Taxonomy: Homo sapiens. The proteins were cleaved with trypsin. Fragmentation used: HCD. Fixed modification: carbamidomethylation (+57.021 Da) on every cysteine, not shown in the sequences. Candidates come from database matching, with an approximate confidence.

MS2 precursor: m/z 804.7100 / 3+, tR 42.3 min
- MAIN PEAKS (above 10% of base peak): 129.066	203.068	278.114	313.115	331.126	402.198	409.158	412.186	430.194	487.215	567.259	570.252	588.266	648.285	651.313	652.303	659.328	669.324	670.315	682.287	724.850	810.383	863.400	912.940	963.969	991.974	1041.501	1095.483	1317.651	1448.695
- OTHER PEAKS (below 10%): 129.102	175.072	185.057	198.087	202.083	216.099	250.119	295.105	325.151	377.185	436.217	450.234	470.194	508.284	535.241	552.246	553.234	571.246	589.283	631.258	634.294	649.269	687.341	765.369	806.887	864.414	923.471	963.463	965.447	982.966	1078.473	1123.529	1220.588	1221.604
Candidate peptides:
* DSQVGTVNYMPPEAIKDMSSSR (secure)
Mods: none
Formula: C100H162N28O37S2
Calculated mass: 2411.1097 Da
Matched intensity: 81%
Cleavages seen: 14 of 21
Species: Homo sapiens
Observed mass: 2411.108 Da
What each peak is: 1317.651 (y(12)); 331.126 (b(3)); 430.194 (b(4)); 659.328 (y(12)++); 313.115 (b(3)-H2O); 991.974 (y(18)++); 669.324 (b(7)-H2O); 567.259 (y(5)); 863.400 (y(15)++); 409.158 (internal NYM); 402.198 (a(4)); 682.287 (y(6)); 570.252 (b(6)-H2O); 810.383 (y(7)); 724.850 (y(13)++); 1041.501 (y(19)++); 203.068 (b(2)); 1448.695 (y(13)); 487.215 (b(5)); 588.266 (b(6)); 1095.483 (b(10)); 278.114 (internal NY); 912.940 (y(16)++); 412.186 (b(4)-H2O); 963.969 (y(17)++ iso1); 185.057 (b(2)-H2O); 216.099 (internal SQ); 982.966 (y(18)-H2O++); 963.463 (y(17)++); 1220.588 (y(11)); 687.341 (b(7)); 175.072 (a(2)); 923.471 (y(8)); 470.194 (b(5)-NH3); 377.185 (internal VNY); 250.119 (internal NY-CO); 198.087 (internal SQ-H2O); 436.217 (y(4))